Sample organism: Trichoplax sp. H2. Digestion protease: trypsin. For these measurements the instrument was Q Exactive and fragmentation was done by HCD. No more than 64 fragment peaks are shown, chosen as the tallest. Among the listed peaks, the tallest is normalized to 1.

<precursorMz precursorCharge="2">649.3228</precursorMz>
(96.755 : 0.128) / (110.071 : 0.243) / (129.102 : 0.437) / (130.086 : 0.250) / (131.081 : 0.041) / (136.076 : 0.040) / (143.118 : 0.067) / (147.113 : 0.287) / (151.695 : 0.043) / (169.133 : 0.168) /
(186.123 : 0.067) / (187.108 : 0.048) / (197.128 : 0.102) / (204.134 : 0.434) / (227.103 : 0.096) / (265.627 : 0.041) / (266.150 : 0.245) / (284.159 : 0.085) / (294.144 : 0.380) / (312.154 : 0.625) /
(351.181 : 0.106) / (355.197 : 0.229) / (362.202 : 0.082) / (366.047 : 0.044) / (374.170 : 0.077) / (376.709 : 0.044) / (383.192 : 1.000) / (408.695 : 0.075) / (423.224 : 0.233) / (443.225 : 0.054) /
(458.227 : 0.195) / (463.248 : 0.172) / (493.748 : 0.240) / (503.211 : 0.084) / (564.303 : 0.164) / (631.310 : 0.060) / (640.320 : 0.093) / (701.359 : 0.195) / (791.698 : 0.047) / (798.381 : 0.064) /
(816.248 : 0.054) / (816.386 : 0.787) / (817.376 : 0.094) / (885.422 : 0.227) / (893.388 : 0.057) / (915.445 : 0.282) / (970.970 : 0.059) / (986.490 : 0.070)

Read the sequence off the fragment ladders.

The precursor ion (m/z 649.3228, charge 2+) has a neutral mass of 1296.631 Da.

y ladder, starting at 19.018 for water plus a proton, read from the C-terminus:
y1 147.113: +128.095 = K
y2 204.134: +57.021 = G
y4 362.202: +158.068 = perhaps A + S, or G + T (order unknown)
y5 463.248: +101.046 = T
y6 564.303: +101.055 = T
y7 701.359: +137.056 = H
y8 816.386: +115.027 = D
y9 915.445: +99.059 = V
y10 986.490: +71.045 = A
Intact peptide (MH+) less the final y ion: 311.15 = unidentified residues

Reading the b ions from the N-terminus, with a proton (1.007) as the start:
b 312.154: +311.147 = unidentified residues
b 383.192: +71.038 = A

What the steps support is {311.147}AVDHTT{158.068}GK; they leave the rest open.

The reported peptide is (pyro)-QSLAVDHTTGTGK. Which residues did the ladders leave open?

- (pyro)-QSL: calculated 311.148, observed 311.147
- GT: calculated 158.069, observed 158.068
Peptide mass: 1296.631 Da (calculated).

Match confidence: 99%
Ions assigned: b4 at 383.19; y8 at 816.39; b3 at 312.15; y1-H2O at 129.10; y2 at 204.13; b3-H2O at 294.14; y1 at 147.11; y9 at 915.45; y1-NH3 at 130.09; imm(H) at 110.07; y10++ at 493.75; a4 at 355.20; y9++ at 458.23; y7 at 701.36; y5 at 463.25; y6 at 564.30; y7++ at 351.18; b8-H2O at 817.38; parent-H2O++ at 640.32; a3 at 284.16; y4 at 362.20; y8++ at 408.70; y10 at 986.49; y2-H2O at 186.12; y8-H2O at 798.38; y2-NH3 at 187.11